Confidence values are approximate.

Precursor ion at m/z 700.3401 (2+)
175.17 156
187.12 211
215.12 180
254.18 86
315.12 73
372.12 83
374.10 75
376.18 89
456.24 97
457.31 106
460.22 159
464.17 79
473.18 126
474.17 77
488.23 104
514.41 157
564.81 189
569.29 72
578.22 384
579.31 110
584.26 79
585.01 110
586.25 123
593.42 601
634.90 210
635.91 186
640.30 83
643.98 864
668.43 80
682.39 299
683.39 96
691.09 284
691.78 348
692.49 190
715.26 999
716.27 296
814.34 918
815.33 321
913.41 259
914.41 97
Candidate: ITGTNVVHNC[Carbamidomethyl]ER
ID confidence: very high, 99%
PTMs: carbamidomethylation on C10
Molecular formula: C56H94N20O20S
Calculated mass: 1398.6674 Da
Matched intensity: 76%
Source protein: Calcium-activated chloride channel regulator 3A-1 (Clca3a1, Q9QX15)
Location: 191-202
Species: Mus musculus
Observed mass: 1398.666 Da
Residues whose order the peaks leave open: C10-E11
Peak annotations:
175.17,y1 +R
464.17,y3 +C[Carbamidomethyl]E
578.22,y4 +N
715.26,y5 +H
814.34,y6 +V
913.41,y7 +V
457.31,y7 2+
514.41,y8 2+ +N
564.81,y9 2+ +T
593.42,y10 2+ +G
643.98,y11 2+ +T
215.12,b2 +IT
586.25,b6
584.26,y10-H2O 2+
634.90,y11-H2O 2+
254.18,b3-H2O
569.29,b6-NH3
668.43,b7-NH3
187.12,a2
691.78,precursor-H2O 2+
579.31,y4 isotope
716.27,y5 isotope
815.33,y6 isotope
914.41,y7 isotope

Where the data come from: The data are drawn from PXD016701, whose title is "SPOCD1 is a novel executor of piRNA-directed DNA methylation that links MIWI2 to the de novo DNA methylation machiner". Sample source (organism): Mus musculus. The digest was prepared with trypsin. For these measurements the instrument was Orbitrap Fusion Lumos and fragmentation was done by HCD. Fragment masses are of low resolution, good to about 0.5 m/z.